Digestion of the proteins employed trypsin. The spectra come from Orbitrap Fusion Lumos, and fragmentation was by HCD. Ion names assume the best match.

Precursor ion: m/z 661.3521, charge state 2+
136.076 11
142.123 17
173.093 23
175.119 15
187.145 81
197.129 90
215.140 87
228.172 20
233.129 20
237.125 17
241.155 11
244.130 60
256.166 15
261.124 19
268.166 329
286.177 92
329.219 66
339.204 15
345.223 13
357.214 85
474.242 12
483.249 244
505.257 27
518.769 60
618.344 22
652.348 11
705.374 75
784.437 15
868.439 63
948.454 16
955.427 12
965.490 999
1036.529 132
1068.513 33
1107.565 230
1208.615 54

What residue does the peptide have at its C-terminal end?
Arginine (R)

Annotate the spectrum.
y1 +R = 175.119; y3 +GL = 345.223; y4 +C[Carbamidomethyl] = 505.257; y5 +L = 618.344; y6 +S = 705.374; y7 +Y = 868.439; y8 +P = 965.490; y8²⁺ = 483.249; y9 +A = 1036.529; y9²⁺ = 518.769; y10 +A = 1107.565; y11 +T = 1208.615; b2 +IT = 215.140; b3 +A = 286.177; b4 +A = 357.214; y8-H2O²⁺ = 474.242; b2-H2O = 197.129; b3-H2O = 268.166; b4-H2O = 339.204; a2 = 187.145; a4 = 329.219; parent-H2O²⁺ = 652.348; int(TA) = 173.093; int(PY-CO) = 233.129; int(TAA) = 244.130; int(PY) = 261.124; Imm-Y = 136.076

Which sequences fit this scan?
ITAAPYSLC[Carbamidomethyl]GLR (confident)

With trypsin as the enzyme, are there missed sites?
None present.

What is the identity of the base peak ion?
The peak at m/z 965.490 belongs to y8, i.e. the last 8 residues (PYSLCGLR), charge 1+.

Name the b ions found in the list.
b2, b3 and b4.

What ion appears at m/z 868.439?
m/z 868.439 is identified as y7, representing the last 7 residues (YSLCGLR), charge 1+.